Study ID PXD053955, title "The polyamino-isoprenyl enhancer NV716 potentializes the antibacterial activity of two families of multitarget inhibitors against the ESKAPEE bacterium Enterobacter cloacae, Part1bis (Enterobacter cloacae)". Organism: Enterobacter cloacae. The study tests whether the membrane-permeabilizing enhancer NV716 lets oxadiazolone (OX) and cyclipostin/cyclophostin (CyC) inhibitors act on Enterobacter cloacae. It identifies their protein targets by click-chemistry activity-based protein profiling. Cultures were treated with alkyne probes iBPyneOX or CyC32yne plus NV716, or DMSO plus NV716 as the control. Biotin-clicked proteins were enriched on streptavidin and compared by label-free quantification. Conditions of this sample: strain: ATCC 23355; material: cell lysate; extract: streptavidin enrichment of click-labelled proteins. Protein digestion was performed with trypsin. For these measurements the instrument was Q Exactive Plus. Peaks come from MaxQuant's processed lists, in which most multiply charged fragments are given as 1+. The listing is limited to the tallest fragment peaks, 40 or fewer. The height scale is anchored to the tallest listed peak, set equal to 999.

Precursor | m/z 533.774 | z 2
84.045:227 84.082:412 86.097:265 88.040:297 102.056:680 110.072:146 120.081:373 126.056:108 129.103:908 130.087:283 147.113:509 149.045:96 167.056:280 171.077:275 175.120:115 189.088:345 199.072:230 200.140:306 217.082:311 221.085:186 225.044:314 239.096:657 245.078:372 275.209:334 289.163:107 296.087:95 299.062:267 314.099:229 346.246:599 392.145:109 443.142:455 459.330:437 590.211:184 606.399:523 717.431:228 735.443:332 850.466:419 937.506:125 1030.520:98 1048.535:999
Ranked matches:
1. ESDEFIAKK, very strong, 99%
Chemical formula: C47H75N11O17
Calculated monoisotopic mass: 1065.5342 Da
Cleavages seen: 8 of 8
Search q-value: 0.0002
Protein match: Triosephosphate isomerase (tpiA, Q9Z6B9)
Neutral mass: 1065.533 Da
Order not fixed by the main ion series: none
Matched peaks: {"y1+": 147.11, "y2+": 275.21, "y3+": 346.25, "y4+": 459.33, "y5+": 606.40, "y6+": 735.44, "y7+": 850.47, "y8+": 937.51, "b2+": 217.08, "y1-H2O+": 129.10, "y1-NH3+": 130.09, "y6-H2O+": 717.43, "b2-H2O+": 199.07, "b3-H2O+": 314.10, "b4-H2O+": 443.14, "b5-H2O+": 590.21, "a1+": 102.06, "a2+": 189.09, "internal-AK": 200.14, "internal-DE": 245.08, "internal-DEF": 392.15, "imm E-H2O": 84.05, "imm K-NH3": 84.08, "imm L/I": 86.10, "imm D": 88.04, "imm F": 120.08}